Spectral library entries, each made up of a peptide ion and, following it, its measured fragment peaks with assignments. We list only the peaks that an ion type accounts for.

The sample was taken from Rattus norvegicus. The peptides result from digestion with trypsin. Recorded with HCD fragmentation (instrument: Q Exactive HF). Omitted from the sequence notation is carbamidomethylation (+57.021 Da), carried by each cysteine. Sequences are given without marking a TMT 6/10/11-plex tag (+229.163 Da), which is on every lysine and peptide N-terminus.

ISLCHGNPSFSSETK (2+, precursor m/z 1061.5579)
[230.171, 56][whole tag] [315.259, 10][a1+] [343.255, 29][b1+] [376.276, 34][y1+]
[430.287, 22][b2+] [477.325, 37][y2+] [543.367, 24][b3+] [675.411, 11][a4+]
[693.396, 22][y4+] [703.406, 38][b4+] [710.361, 12][y11++] [780.421, 29][y5+]
[840.454, 40][b5+] [890.430, 24][y14++] [897.484, 13][b6+] [1011.525, 78][b7+]
[1014.534, 9][y7+] [1052.550, 47][precursor-H2O++] [1111.584, 100][y8+] [1225.625, 17][y9+]
[1282.648, 43][y10+] [1419.699, 20][y11+] [1579.730, 15][y12+] [1779.869, 15][y14+]
Estimated confidence: 0.99

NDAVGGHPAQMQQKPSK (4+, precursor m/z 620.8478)
[101.072, 6][imm. Q] [110.072, 88][imm. H] [141.102, 7][int(PA-CO)] [169.097, 5][int(PA)]
[230.171, 27][whole tag] [297.156, 12][int(PAQ)] [376.274, 12][y1+] [440.729, 35][b7++]
[459.240, 15][b2+] [459.315, 9][y4++] [489.254, 5][b8++] [523.345, 10][y5++]
[524.777, 12][b9++] [530.277, 12][b3+] [534.313, 24][y10+++] [560.363, 47][y3+]
[587.375, 15][y6++] [618.013, 4][y13+++] [629.347, 14][b4+] [641.008, 9][b14+++]
[652.892, 27][y7++] [686.370, 11][b5+] [708.405, 6][y8-NH3++] [715.389, 5][a6+]
[716.918, 21][y8++] [743.390, 79][b6+] [752.443, 25][y9++] [792.453, 5][y10-NH3++]
[800.967, 100][y10++] [852.458, 17][a7+] [880.447, 34][b7+]
Estimated confidence: 0.99

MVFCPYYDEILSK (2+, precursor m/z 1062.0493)
[230.171, 84][whole tag] [361.209, 19][b1+] [376.276, 100][y1+] [460.281, 26][b2+]
[463.312, 18][y2+] [576.393, 100][y3+] [689.477, 56][y4+] [767.379, 30][b4+]
[818.518, 30][y5+] [864.428, 18][b5+] [1356.723, 22][y9+]
Estimated confidence: 0.99

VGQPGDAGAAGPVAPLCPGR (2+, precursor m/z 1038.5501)
[175.119, 7][y1+] [230.170, 28][whole tag] [301.244, 16][a1+] [312.168, 9][y3-NH3+]
[329.193, 21][y3+] [329.238, 33][b1+] [371.175, 6][int(PLC)] [386.260, 19][b2+]
[472.200, 4][y4-NH3+] [486.325, 29][a3+] [489.224, 7][y4+] [514.319, 100][b3+]
[668.391, 3][b5+] [682.336, 7][y6-NH3+] [699.362, 30][y6+] [770.398, 13][y7+]
[781.888, 6][y17++] [783.421, 67][b6+] [854.462, 10][b7+] [911.483, 6][b8+]
[966.517, 9][y9+] [982.520, 11][b9+] [1023.544, 13][y10+] [1029.548, 6][precursor-H2O++]
[1030.040, 22][precursor-NH3++] [1053.552, 13][b10+] [1094.581, 10][y11+] [1110.579, 10][b11+]
[1165.604, 3][y12+] [1222.636, 11][y13+] [1293.676, 49][y14+] [1306.693, 9][b13+]
[1377.732, 21][b14+] [1562.779, 49][y17+] [1587.857, 3][b16+] [1588.862, 3][b16+ M+1]
[1747.865, 17][y19+]
Estimated confidence: 0.99

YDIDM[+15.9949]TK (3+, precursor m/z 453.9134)
[136.076, 13][imm. Y] [230.171, 48][whole tag] [376.276, 100][y1+] [393.233, 15][b1+]
[459.316, 6][y2-H2O+] [477.324, 84][y2+] [508.261, 51][b2+] [593.348, 4][a3+]
[621.346, 15][b3+] [736.372, 26][b4+] [819.409, 7][b5-CH4SO+]
Estimated confidence: 0.99

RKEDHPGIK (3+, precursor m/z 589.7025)
[110.072, 8][imm. H] [230.170, 13][whole tag] [235.119, 2][int(HP)] [322.222, 3][y4++]
[376.275, 8][y1+] [436.789, 4][b3++] [485.299, 2][b4-H2O++] [485.793, 9][b4-NH3++]
[489.361, 3][y2+] [494.304, 100][b4++] [546.383, 16][y3+] [562.832, 9][b5++]
[583.696, 5][precursor-H2O+++] [584.026, 15][precursor-NH3+++] [643.435, 29][y4+] [682.410, 2][y8-H2O++]
[780.494, 25][y5+] [987.597, 5][b4+] [1124.672, 2][b5+]
Estimated confidence: 0.99